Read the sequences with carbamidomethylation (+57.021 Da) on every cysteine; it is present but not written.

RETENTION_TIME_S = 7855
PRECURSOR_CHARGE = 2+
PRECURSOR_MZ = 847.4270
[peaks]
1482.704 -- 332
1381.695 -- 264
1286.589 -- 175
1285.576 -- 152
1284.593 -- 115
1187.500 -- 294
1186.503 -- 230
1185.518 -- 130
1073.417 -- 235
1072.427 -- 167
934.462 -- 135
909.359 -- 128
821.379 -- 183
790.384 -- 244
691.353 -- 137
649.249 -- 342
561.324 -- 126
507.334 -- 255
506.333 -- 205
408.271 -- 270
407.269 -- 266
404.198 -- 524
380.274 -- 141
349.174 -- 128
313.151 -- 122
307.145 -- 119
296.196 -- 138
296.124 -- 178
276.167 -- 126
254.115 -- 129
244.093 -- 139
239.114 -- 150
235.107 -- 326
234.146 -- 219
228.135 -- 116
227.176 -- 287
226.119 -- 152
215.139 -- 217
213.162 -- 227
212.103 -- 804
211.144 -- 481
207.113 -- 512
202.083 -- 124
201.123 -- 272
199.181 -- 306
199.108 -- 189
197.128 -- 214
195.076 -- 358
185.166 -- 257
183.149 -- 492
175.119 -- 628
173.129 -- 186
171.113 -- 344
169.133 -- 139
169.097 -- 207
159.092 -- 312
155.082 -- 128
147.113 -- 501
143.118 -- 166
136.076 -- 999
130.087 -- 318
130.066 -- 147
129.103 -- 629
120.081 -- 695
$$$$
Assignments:
m/z 147.113: y1 +K
m/z 234.146: y2 +S
m/z 349.174: y3 +D
m/z 561.324: y5 +LV
m/z 1381.695: y12
m/z 691.353: y12 2+
m/z 212.103: b2 +NP
m/z 313.151: b3 +T
m/z 129.103: y1-H2O
m/z 130.087: y1-NH3
m/z 195.076: b2-NH3
m/z 296.124: b3-NH3
m/z 226.119: internal PGA
m/z 136.076: immonium Y
m/z 159.092: immonium W
Candidate peptides: {"NPTPGAYTW(diox)ILVDSK": 0.35}
Neutral mass: 1692.839 Da

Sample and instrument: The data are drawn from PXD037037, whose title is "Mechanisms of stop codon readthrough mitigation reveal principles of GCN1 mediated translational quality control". Species listed for the study: Caenorhabditis elegans and Homo sapiens. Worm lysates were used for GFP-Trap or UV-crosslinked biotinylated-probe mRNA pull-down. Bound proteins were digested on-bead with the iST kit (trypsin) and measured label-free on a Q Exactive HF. Cleavage enzyme: trypsin. Spectra from Q Exactive HF, fragmentation method HCD.